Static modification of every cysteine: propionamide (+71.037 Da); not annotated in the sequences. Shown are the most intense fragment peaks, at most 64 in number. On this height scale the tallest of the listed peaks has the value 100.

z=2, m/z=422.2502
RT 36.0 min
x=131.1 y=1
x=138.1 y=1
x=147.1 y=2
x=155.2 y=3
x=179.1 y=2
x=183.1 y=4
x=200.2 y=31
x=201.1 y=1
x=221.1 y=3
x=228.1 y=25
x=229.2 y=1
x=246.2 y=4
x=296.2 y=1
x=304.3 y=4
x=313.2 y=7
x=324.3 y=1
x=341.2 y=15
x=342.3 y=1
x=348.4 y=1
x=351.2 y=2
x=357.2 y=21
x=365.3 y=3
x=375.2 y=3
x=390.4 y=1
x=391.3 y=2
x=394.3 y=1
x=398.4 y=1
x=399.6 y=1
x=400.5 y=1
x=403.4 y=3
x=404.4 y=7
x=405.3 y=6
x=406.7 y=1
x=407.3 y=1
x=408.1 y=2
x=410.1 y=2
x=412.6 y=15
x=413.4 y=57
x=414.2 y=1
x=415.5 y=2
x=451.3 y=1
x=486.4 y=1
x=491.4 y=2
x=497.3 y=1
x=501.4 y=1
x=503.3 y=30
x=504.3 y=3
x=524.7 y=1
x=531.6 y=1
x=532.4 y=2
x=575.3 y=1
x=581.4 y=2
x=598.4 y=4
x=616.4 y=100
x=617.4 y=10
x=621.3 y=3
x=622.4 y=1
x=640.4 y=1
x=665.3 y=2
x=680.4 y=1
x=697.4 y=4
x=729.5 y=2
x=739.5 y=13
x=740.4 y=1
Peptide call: NLIQEVK - 0.99
PTMs: none; Calculated mass: 842.4862 Da; Precursor mass error: -0.4 ppm; Share of listed intensity explained: 73%; Order not shown by the fragments: none
Peak labels:
  147.1 y_1
  200.2 a_2
  228.1 b_2
  246.2 y_2
  313.2 a_3
  341.2 b_3
  357.2 y_3-H2O
  365.3 y_6++
  375.2 y_3
  413.4 precursor-H2O++
  503.3 y_4
  504.3 y_4 iso1
  616.4 y_5
  617.4 y_5 iso1
  697.4 b_6

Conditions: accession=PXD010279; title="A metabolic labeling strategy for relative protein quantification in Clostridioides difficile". Derived from Clostridioides difficile 630. Sample conditions: strain: 630Δerm; material: cells; extract: cytosolic protein fraction; medium: brain heart infusion (BHI) complex medium; time: late exponential phase; internal standard: 15N-labelled cells grown on 15N-CDCM. Enzymatic digestion was performed using trypsin. MS2 spectra: CID, acquired on LTQ Orbitrap Velos. Expect fragment mass errors of up to 0.5 m/z.